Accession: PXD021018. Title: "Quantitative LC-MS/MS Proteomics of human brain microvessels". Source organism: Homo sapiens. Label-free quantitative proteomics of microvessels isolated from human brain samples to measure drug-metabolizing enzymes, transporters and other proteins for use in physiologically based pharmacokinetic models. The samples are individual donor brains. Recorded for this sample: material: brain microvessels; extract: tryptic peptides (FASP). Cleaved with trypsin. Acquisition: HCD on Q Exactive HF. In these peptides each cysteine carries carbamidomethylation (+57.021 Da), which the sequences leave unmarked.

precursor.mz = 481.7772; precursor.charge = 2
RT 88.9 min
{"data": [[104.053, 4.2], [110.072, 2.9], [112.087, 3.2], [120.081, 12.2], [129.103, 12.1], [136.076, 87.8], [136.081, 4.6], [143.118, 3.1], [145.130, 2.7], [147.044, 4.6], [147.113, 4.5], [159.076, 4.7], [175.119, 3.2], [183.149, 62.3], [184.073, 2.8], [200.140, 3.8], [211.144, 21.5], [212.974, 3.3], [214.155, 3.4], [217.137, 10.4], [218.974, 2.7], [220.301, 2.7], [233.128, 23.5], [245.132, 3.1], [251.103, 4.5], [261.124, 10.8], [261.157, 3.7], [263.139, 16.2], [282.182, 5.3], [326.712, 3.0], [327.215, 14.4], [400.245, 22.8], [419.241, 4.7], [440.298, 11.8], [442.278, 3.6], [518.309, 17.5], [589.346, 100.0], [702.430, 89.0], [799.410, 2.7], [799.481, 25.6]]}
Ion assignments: y2 +PF (263.139), y3 +R (419.241), y4 +V (518.309), y5 +A (589.346), y6 +L (702.430), y7 +P (799.481), y7²⁺ (400.245), b2 +YP (261.124), a2 (233.128), internal PL-CO (183.149), internal PL (211.144), internal PLA (282.182), internal AVR (327.215), internal LAVR (440.298), R-NH3 immonium (112.087), F immonium (120.081), Y immonium (136.076)
Sequence: YPLAVRPF
Confidence in the match: very high
Could also be: none in contention
Chemical formula: C48H71N11O10
Calculated monoisotopic mass: 961.5385 Da
Explained intensity: 85%
Bonds covered: 6 of 7
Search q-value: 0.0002
Protein's organism: Homo sapiens
Residues whose order the peaks leave open: P7-F8